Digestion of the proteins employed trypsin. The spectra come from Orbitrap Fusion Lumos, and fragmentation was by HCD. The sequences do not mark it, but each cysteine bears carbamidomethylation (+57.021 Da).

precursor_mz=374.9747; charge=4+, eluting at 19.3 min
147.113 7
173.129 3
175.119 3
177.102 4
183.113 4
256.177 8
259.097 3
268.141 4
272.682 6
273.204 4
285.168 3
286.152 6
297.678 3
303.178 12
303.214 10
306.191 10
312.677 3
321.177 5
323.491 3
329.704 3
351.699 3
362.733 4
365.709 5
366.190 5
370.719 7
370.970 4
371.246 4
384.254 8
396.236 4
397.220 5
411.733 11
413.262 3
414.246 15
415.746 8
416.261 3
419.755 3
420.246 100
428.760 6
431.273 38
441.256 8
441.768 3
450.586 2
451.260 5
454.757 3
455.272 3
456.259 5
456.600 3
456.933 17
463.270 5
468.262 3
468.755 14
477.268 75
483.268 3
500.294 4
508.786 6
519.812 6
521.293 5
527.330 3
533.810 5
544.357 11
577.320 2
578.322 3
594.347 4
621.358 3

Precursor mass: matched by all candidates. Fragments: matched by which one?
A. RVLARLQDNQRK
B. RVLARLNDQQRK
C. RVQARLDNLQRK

Choice C (RVQARLDNLQRK). Count of matched b and y ions: 6 for A, 6 for B and 14 for C.

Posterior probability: 0.99
Matched peaks: [(420.246, "b7++"), (477.268, "b8++"), (431.273, "y3+"), (414.246, "y3-NH3+"), (468.755, "b8-NH3++"), (411.733, "b7-NH3++"), (544.357, "y4+"), (306.191, "b5++"), (303.214, "y2+"), (256.177, "b2+"), (370.719, "precursor-NH3++++"), (147.113, "y1+"), (272.682, "y4++"), (456.259, "internal ARLD"), (533.810, "b9++"), (594.347, "b5-NH3+"), (370.970, "precursor-NH3++++ isotope"), (362.733, "b6++"), (285.168, "internal QR"), (413.262, "y3-H2O+"), (297.678, "b5-NH3++"), (527.330, "y4-NH3+"), (455.272, "b4+"), (329.704, "y5++"), (621.358, "y10++"), (468.262, "b8-H2O++")]